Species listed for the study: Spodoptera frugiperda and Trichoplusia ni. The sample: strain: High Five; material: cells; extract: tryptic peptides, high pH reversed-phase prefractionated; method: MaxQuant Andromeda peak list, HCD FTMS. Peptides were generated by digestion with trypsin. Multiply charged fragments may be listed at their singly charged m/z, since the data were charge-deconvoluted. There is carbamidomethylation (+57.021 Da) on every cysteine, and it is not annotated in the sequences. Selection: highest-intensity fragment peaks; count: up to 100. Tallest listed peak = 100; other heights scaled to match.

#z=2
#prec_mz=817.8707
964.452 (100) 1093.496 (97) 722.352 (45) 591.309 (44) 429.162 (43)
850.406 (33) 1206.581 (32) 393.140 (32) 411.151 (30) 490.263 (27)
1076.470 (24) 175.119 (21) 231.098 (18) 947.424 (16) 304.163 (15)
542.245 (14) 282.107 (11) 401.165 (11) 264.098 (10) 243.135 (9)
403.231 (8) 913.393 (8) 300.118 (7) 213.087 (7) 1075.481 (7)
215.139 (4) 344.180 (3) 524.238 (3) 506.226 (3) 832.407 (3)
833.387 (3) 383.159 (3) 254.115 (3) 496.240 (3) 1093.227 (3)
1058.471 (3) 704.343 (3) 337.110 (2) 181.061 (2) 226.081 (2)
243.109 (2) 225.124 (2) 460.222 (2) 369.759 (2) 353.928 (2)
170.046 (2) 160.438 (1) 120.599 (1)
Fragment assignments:
  175.119 y(1) +R
  304.163 y(2) +E
  403.231 y(3) +V
  490.263 y(4) +S
  591.309 y(5) +T
  722.352 y(6) +M
  850.406 y(7) +Q
  964.452 y(8) +N
  1093.496 y(9) +E
  1206.581 y(10) +L
  300.118 b(3) +[Gln->pyro-Glu]-QST
  429.162 b(4) +E
  542.245 b(5) +L
  913.393 b(8) +ENQ
  704.343 y(6)-H2O
  832.407 y(7)-H2O
  833.387 y(7)-NH3
  947.424 y(8)-NH3
  1075.481 y(9)-H2O
  1076.470 y(9)-NH3
  181.061 b(2)-H2O
  282.107 b(3)-H2O
  411.151 b(4)-H2O
  524.238 b(5)-H2O
  401.165 a(4)
  213.087 int TE-H2O
  215.139 int EL-CO
  225.124 int EL-H2O
  231.098 int TE
  243.109 int NQ
  243.135 int EL
  344.180 int TEL
Best hit: [Gln->pyro-Glu]-QSTELENQMTSVER (confidence 99%)
Calculated mass: 1633.7254 Da
Mass error: +0.9 ppm
Matched intensity: 90%
Backbone bonds with an ion: 11 of 13
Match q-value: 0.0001
Residues whose order the peaks leave open: Q1-T3